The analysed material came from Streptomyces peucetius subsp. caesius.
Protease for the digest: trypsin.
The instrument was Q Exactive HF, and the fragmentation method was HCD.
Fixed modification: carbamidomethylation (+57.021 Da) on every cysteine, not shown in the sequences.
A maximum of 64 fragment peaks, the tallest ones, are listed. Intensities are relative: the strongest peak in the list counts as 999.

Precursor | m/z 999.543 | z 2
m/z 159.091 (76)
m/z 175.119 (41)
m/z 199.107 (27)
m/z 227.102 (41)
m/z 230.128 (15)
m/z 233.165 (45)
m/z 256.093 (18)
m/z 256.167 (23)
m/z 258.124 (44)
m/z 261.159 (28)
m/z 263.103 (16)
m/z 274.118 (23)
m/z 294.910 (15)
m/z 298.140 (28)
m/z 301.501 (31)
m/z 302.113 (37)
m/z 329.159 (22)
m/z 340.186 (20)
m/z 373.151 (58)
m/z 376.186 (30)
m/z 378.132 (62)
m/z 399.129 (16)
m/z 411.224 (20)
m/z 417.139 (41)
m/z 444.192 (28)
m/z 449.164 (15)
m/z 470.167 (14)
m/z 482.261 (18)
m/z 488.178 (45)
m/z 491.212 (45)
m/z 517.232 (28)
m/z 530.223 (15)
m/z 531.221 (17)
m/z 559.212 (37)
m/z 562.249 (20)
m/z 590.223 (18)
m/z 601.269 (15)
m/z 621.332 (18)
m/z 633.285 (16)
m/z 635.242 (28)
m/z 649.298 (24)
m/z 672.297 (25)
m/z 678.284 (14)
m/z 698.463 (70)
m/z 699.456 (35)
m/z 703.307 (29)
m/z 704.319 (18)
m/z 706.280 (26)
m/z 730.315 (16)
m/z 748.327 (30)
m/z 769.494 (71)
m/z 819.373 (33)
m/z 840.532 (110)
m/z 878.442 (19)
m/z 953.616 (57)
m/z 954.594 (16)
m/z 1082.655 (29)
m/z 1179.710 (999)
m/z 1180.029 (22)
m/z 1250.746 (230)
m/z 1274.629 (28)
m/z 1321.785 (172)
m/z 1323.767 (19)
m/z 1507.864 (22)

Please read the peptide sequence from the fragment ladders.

The precursor sits at m/z 999.543 with charge 2+, so the neutral mass is 1997.071 Da.

We read the y series from the C-terminus, starting from water plus a proton (19.018):
y1 175.119: +156.101 = R
y(n) 698.463: +523.344 = a gap that this step does not resolve
y(n) 769.494: +71.031 = A
y(n) 840.532: +71.038 = A
y(n) 953.616: +113.084 = L/I
y(n) 1082.655: +129.039 = E
y(n) 1179.710: +97.055 = P
y(n) 1250.746: +71.036 = A
y(n) 1321.785: +71.039 = A
y(n) 1507.864: +186.079 = W
Between the last y ion and the whole peptide (MH+): 490.21 = a gap that this step does not resolve

The b series goes from the N-terminus, and its starting value is a proton (1.007):
b2 261.159: +260.152 = possibly F + L/I
b3 376.186: +115.027 = D
b4 491.212: +115.026 = D
b6 748.327: +257.115 = possibly A + W, or E + Q
b7 819.373: +71.046 = A

Combined: [260.152 Da]DDWAAPELAA[523.344 Da]R. These steps give only the mass of each gap. I and L are not distinguished.

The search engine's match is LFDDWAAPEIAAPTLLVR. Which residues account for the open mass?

260.152: LF, 260.152 by calculation
523.344: PTLLV, 523.337 by calculation
Calculated mass 1997.062 Da; observed 1997.071 Da.

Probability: 99%
Peak labels: 175.119 y(1) | 698.463 y(6) | 769.494 y(7) | 840.532 y(8) | 953.616 y(9) | 1082.655 y(10) | 1179.710 y(11) | 1250.746 y(12) | 1321.785 y(13) | 1507.864 y(14) | 261.159 b(2) | 376.186 b(3) | 491.212 b(4) | 748.327 b(6) | 819.373 b(7) | 730.315 b(6)-H2O | 233.165 a(2) | 199.107 int. PT | 227.102 int. PE | 230.128 int. WA-CO | 256.167 int. IAA | 258.124 int. WA | 263.103 int. FD | 274.118 int. DW-CO | 298.140 int. APE | 302.113 int. DW | 329.159 int. WAA | 340.186 int. PEI | 373.151 int. DWA | 378.132 int. FDD | 411.224 int. APEI | 417.139 int. DDW | 444.192 int. DWAA | 482.261 int. PEIAA | 488.178 int. DDWA | 159.091 Imm-W